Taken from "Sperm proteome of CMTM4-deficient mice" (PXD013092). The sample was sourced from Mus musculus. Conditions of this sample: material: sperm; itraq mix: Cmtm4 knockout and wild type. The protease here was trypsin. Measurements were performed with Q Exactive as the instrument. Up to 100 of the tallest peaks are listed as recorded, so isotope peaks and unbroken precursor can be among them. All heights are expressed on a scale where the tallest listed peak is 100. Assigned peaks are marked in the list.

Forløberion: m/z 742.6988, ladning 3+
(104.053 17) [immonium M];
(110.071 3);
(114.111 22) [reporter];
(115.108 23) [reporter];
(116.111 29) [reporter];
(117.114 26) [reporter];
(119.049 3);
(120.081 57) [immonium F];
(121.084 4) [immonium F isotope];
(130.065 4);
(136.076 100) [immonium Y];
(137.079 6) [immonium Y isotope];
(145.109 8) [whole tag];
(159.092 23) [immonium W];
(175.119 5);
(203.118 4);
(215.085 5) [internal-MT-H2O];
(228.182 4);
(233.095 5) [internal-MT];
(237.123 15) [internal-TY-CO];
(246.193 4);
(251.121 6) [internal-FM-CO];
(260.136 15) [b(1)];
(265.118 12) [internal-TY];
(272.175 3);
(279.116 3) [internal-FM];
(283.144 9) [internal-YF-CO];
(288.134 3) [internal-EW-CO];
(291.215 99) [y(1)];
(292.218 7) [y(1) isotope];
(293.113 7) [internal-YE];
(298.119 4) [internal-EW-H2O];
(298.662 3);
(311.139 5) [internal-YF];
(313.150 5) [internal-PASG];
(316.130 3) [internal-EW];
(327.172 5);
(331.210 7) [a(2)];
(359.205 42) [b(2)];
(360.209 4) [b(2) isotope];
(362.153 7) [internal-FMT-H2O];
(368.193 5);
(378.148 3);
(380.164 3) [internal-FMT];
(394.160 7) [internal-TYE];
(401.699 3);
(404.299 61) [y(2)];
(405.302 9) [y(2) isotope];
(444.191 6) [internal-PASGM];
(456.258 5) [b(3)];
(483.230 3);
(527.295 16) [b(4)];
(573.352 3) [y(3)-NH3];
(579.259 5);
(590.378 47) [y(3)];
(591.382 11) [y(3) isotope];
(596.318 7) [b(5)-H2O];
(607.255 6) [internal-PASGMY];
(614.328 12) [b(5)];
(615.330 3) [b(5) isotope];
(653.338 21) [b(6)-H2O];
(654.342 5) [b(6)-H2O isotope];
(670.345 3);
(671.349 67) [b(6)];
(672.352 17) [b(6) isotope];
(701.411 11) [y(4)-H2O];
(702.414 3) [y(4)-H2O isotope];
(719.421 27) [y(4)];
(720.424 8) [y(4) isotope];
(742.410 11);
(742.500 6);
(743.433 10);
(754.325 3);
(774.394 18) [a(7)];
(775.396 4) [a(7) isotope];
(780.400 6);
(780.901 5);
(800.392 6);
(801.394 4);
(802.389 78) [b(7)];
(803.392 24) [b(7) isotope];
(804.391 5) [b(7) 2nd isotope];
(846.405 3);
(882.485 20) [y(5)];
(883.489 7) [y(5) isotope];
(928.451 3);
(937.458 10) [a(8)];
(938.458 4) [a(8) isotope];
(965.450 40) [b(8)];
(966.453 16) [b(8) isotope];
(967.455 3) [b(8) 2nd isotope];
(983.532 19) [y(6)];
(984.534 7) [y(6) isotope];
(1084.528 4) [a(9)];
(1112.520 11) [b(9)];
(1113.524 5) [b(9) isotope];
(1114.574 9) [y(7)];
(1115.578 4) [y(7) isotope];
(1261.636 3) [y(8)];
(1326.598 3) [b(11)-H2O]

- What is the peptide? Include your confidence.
  (itraq4)-DVPASGMYFMTYEWLK(itraq4) (99%)

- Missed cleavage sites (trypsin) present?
  None.

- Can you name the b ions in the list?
  b1, b2, b3, b4, b5, b6, b7, b8 and b9.

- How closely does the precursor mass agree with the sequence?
  The calculated m/z comes out at 742.7000, for an error of -1.6 ppm.